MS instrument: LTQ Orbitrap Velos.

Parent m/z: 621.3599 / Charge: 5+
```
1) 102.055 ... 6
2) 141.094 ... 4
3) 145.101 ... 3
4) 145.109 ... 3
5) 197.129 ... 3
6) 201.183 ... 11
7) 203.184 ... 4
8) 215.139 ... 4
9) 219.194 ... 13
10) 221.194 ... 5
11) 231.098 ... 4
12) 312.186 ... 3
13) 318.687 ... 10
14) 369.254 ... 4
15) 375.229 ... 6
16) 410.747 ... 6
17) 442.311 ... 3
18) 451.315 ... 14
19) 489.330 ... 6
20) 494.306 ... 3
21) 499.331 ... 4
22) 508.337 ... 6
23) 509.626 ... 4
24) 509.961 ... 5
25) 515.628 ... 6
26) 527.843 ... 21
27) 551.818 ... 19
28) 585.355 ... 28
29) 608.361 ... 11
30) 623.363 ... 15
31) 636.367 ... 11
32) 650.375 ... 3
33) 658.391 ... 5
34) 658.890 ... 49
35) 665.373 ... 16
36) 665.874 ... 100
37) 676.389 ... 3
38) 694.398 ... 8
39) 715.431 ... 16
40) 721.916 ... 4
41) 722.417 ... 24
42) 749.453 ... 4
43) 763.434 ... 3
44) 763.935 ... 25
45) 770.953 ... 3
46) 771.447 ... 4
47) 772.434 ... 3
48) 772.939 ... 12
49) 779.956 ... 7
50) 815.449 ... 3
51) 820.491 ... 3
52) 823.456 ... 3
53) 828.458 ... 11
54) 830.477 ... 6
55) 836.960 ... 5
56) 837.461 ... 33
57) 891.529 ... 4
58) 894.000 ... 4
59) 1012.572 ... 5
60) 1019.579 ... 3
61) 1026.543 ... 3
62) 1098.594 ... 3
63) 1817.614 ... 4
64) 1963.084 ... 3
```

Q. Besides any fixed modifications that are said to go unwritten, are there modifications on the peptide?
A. Yes. To report: an iTRAQ 8-plex tag on the N-terminus, an iTRAQ 8-plex tag on K1, an iTRAQ 8-plex tag on K15 and an iTRAQ 8-plex tag on K16.

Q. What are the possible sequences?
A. (itraq8)-K(itraq8)SYDLDITEIFDGNK(itraq8)K(itraq8)
Probability: 99%

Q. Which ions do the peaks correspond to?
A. 451.315 -> y1, 442.311 -> y2^2, 499.331 -> y3^2, 527.843 -> y4^2, 585.355 -> y5^2, 658.890 -> y6^2, 715.431 -> y7^2, 779.956 -> y8^2, 830.477 -> y9^2, 494.306 -> b3^2, 551.818 -> b4^2, 608.361 -> b5^2, 665.874 -> b6^2, 722.417 -> b7^2, 772.939 -> b8^2, 837.461 -> b9^2, 894.000 -> b10^2, 650.375 -> y6-NH3^2, 770.953 -> y8-H2O^2, 763.935 -> b8-H2O^2, 828.458 -> b9-H2O^2, 197.129 -> IT-H2O internal, 215.139 -> IT internal, 231.098 -> TE internal, 102.055 -> immonium E, 771.447 -> y8-H2O^2 iso1

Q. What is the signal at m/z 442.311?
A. The signal at m/z 442.311 corresponds to y2^2, namely the last 2 residues (KK), charge 2+.

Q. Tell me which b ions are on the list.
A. b3, b4, b5, b6, b7, b8, b9 and b10.

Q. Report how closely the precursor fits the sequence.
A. The calculated m/z comes out at 621.3609, for an error of -1.7 ppm.